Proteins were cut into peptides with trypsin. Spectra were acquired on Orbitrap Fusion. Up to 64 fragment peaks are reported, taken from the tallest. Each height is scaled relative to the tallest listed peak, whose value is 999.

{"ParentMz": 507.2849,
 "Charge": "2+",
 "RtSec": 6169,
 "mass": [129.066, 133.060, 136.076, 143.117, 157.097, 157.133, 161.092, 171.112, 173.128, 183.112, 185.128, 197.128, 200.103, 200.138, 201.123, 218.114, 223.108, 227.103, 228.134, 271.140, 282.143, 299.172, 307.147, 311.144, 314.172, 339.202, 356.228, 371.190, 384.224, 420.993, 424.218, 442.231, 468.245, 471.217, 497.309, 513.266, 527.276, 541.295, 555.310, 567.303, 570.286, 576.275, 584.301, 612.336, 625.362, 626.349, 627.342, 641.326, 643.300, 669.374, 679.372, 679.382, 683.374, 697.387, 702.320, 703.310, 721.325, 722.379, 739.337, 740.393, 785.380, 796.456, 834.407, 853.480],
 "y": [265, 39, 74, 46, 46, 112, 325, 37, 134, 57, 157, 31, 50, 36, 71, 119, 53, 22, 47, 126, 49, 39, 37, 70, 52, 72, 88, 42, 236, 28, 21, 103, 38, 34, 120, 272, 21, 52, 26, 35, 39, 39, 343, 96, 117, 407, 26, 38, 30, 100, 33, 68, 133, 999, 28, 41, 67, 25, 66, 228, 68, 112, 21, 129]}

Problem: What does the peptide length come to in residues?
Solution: A total of 12 residues.

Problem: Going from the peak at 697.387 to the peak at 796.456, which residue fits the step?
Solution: The residue matching the gap of 99.069 is valine (V), residue mass 99.068.

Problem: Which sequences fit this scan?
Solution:
1) IAAGAIEAVGAA (confidence 99%)

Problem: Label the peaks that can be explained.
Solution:
161.092 y2
218.114 y3
185.128 b2
384.224 b5
497.309 b6
626.349 b7
697.387 b8
796.456 b9
853.480 b10
200.103 y3-H2O
299.172 y4-H2O
612.336 y7-H2O
683.374 y8-H2O
740.393 y9-H2O
679.382 b8-H2O
157.133 a2
356.228 a5
129.066 internal-AG
143.117 internal-AV-CO
157.097 internal-VG
171.112 internal-AV
228.134 internal-AVG
271.140 internal-AAGA
314.172 internal-AIE
371.190 internal-GAIE

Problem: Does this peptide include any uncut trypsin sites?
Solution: Zero.

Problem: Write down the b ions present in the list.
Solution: b2, b5, b6, b7, b8, b9 and b10.

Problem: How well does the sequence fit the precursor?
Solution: Error in ppm: -0.1 (calculated m/z 507.2849).

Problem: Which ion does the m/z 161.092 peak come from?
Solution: The peak at m/z 161.092 is y2: the last 2 residues (AA), charge 1+.